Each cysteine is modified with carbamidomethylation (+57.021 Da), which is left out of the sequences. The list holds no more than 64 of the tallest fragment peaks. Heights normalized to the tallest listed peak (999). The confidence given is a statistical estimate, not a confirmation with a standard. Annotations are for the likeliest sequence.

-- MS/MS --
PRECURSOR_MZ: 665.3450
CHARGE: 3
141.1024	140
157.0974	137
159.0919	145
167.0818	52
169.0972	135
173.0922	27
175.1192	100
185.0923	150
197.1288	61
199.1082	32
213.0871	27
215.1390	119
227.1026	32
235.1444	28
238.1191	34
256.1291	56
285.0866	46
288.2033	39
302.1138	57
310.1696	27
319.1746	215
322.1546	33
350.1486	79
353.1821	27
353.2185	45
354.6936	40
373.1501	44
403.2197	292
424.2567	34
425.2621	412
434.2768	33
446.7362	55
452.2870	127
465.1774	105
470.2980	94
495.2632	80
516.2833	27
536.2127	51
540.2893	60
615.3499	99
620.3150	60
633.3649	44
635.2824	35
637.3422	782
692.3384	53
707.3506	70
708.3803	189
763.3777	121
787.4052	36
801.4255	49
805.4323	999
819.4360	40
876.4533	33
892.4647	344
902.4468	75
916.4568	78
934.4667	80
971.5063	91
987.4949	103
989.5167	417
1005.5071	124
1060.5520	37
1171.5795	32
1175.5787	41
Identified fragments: 175.1192 = y(1), 288.2033 = y(2), 425.2621 = y(3), 540.2893 = y(4), 637.3422 = y(5), 319.1746 = y(5)^2, 708.3803 = y(6), 354.6936 = y(6)^2, 805.4323 = y(7), 403.2197 = y(7)^2, 892.4647 = y(8), 446.7362 = y(8)^2, 989.5167 = y(9), 495.2632 = y(9)^2, 1060.5520 = y(10), 1175.5787 = y(11), 876.4533 = y(15)^2, 470.2980 = b(4), 633.3649 = b(5), 819.4360 = b(6), 934.4667 = b(7), 1005.5071 = b(8), 620.3150 = y(5)-NH3, 310.1696 = y(5)-H2O^2, 971.5063 = y(9)-H2O, 353.2185 = b(3)-H2O, 452.2870 = b(4)-H2O, 615.3499 = b(5)-H2O, 801.4255 = b(6)-H2O, 916.4568 = b(7)-H2O, 987.4949 = b(8)-H2O, 1171.5795 = b(10)-H2O, 215.1390 = a(2), 141.1024 = int. AP-CO, 157.0974 = int. PS-CO, 167.0818 = int. PS-H2O, 169.0972 = int. AP, 185.0923 = int. PS, 213.0871 = int. PD, 238.1191 = int. APS-H2O, 256.1291 = int. APS, 302.1138 = int. WD, 322.1546 = int. YW-CO, 350.1486 = int. YW, 353.1821 = int. APSP, 373.1501 = int. WDA, 465.1774 = int. YWD, 536.2127 = int. YWDA, 159.0919 = imm(W)
Top hit: EIKVYWDAPSPAPDHIR, probability 99%
Mods: none | Chemical formula: C92H136N24O26 | Bonds covered: 14 of 16 | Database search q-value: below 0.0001 | Protein's organism: Mus musculus | Measured neutral mass: 1993.013 Da

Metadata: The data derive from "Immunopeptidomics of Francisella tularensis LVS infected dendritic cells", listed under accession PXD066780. The experiment did not involve protease digestion of the sample. Analysis was carried out on Q Exactive.